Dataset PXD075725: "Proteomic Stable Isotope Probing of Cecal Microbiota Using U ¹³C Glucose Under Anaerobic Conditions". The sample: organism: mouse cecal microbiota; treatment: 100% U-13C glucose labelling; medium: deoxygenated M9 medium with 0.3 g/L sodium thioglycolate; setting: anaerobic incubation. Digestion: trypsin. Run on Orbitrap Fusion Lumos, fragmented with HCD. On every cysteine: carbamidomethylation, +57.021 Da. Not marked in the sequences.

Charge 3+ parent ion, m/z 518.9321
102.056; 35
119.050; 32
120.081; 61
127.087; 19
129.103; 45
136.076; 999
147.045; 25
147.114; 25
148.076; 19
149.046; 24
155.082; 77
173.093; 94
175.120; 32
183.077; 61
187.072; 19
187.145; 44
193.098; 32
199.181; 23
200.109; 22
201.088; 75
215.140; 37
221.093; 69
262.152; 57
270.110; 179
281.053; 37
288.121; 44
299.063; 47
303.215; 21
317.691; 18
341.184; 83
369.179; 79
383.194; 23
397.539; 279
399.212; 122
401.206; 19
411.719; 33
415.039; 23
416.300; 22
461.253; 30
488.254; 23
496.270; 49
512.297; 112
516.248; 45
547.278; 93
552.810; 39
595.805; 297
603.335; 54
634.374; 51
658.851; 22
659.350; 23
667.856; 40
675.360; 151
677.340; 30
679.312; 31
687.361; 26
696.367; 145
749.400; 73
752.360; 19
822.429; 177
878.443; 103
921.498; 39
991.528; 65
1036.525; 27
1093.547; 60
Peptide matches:
#1 YGETLLEDSMIRK (very strong, 99%)
Theoretical neutral mass: 1553.7759 Da; Mass error: -0.9 ppm; Backbone bonds with an ion: 11 of 12; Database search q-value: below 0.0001
Interpreted peaks: 102.056: Imm-E, 129.103: y1-H2O, 136.076: Imm-Y, 147.114: y1, 193.098: a2, 221.093: b2, 270.110: internal GET-H2O, 288.121: internal GET, 303.215: y2, 317.691: y5²⁺, 401.206: internal GETL, 416.300: y3, 496.270: y8²⁺, 552.810: y9²⁺, 603.335: y10²⁺, 634.374: y5, 658.851: y11-H2O²⁺, 659.350: y11-H2O²⁺ M+1, 667.856: y11²⁺, 687.361: y12-H2O²⁺, 696.367: y12²⁺, 749.400: y6, 878.443: y7, 991.528: y8